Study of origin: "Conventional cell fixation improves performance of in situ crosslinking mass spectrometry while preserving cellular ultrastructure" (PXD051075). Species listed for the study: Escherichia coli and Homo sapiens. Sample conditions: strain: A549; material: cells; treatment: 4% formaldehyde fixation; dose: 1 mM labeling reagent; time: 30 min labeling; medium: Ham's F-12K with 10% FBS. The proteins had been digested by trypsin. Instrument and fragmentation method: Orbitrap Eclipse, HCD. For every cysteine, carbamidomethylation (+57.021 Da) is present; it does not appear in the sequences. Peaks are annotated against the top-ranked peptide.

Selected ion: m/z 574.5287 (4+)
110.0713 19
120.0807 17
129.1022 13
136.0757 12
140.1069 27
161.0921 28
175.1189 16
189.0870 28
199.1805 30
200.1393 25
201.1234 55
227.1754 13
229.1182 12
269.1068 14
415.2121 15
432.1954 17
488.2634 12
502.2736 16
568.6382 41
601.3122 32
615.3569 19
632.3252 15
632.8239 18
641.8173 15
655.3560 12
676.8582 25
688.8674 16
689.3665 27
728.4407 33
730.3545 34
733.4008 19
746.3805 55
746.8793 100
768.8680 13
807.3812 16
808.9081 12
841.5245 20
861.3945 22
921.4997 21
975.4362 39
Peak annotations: 415.2121 (y3 +HMK), 601.3122 (y5 +SV), 730.3545 (y6 +E), 861.3945 (y7 +M), 975.4362 (y8 +N), 641.8173 (y11^2+ +PPI), 189.0870 (b2 +TS), 129.1022 (y1-H2O), 161.0921 (a2), 110.0713 (immonium H)
Match: TSEATK(prop)MHAPPINMESVHMK
P(correct): 40%
Precursor neutral mass: 2294.086 Da